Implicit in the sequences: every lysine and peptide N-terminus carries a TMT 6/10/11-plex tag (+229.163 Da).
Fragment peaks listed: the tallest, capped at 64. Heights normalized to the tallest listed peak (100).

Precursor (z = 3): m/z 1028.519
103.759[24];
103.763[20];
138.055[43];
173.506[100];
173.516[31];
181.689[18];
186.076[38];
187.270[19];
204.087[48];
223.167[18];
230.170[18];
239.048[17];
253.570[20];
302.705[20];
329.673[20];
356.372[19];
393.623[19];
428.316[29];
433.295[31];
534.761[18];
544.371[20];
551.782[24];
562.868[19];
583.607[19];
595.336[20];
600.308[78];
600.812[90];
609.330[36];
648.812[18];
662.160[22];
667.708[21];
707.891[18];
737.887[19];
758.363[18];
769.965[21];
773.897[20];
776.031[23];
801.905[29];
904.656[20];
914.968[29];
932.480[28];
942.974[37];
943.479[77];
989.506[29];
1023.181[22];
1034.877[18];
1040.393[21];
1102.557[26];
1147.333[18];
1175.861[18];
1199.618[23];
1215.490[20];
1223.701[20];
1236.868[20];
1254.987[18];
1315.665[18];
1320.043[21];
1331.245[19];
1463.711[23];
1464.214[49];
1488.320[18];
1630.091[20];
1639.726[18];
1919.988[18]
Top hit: GESGNKGEP(+15.99)GSAGPQGPP(+15.99)GPSGEEGK
Confidence in the match: outside chance
Precursor neutral mass: 3082.535 Da
Fragment assignments: [(230.170, "cleaved tag"), (433.295, "y2+"), (551.782, "y9++"), (600.308, "y10++"), (600.812, "b8-NH3++"), (609.330, "b8++"), (737.887, "b11++"), (801.905, "b13++"), (932.480, "y7+"), (942.974, "b16++"), (943.479, "b16++ 13C"), (989.506, "y8+"), (1102.557, "y9+"), (1199.618, "y10+"), (1463.711, "y13-H2O+")]

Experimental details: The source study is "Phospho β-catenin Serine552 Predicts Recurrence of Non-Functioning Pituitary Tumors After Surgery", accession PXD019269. Taxonomy: Homo sapiens. Experimental condition: material: pituitary tumour tissue; clinical group: non-functioning pituitary tumour; extract: TiO2 phosphopeptide enrichment; tmt channels: non-invasive/non-recurrent (126), invasive (127, 129), recurrent (130); fraction: bRPLC fraction 11. Proteolytic enzyme: trypsin. Which instrument and fragmentation? LTQ Orbitrap and HCD.